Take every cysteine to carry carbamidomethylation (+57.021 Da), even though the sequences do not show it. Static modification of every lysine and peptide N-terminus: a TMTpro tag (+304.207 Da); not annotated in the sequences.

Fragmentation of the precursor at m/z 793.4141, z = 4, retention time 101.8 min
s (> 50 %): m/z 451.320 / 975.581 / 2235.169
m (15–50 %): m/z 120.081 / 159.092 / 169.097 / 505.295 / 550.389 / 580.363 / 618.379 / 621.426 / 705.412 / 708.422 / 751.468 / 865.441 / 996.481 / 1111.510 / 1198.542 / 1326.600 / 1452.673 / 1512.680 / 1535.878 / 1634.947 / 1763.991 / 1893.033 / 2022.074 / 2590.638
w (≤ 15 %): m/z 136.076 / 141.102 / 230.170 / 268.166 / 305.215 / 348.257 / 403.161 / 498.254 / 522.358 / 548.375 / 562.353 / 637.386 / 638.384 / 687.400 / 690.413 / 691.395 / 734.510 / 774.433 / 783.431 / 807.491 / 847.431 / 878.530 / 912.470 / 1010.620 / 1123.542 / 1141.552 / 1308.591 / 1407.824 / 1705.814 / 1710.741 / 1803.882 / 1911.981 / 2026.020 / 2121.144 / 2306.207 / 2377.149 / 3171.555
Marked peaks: 141.102 -> int PA-CO, 159.092 -> W immonium, 169.097 -> int PA, 268.166 -> int GIP, 305.215 -> intact tag, 348.257 -> a1+, 403.161 -> int WTD, 451.320 -> y1+, 505.295 -> b2+, 562.353 -> y2-H2O+, 580.363 -> y2+, 618.379 -> b3+, 687.400 -> b4-H2O+, 690.413 -> y3-H2O+, 691.395 -> y3-NH3+, 705.412 -> b4+, 708.422 -> y3+, 807.491 -> y4+, 847.431 -> b5-H2O+, 865.441 -> b5+, 878.530 -> y5+, 975.581 -> y6+, 996.481 -> b6+, 1111.510 -> b7+, 1198.542 -> b8+, 1308.591 -> b9-H2O+, 1326.600 -> b9+, 1512.680 -> b10+, 1710.741 -> b12-H2O+, 2306.207 -> y18+
Best candidate: AELSCMDSQWTDLLAGIPAVQEK (near certain)
Theoretical neutral mass: 3169.6285 Da; Mass error: -0.4 ppm; Bond coverage: 15 of 22

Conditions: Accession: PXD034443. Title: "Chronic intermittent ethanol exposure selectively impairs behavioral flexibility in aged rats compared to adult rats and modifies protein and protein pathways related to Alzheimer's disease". The material is from Rattus norvegicus. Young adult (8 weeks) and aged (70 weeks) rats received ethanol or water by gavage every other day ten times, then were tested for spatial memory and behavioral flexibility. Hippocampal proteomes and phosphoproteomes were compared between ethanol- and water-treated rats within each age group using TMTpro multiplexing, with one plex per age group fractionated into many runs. Sample conditions: material: hippocampus; time: aged (70 weeks old at start); tmt mix: ethanol gavage and water gavage rats; fraction: 4. enzyme=trypsin. Recorded on Q Exactive HF.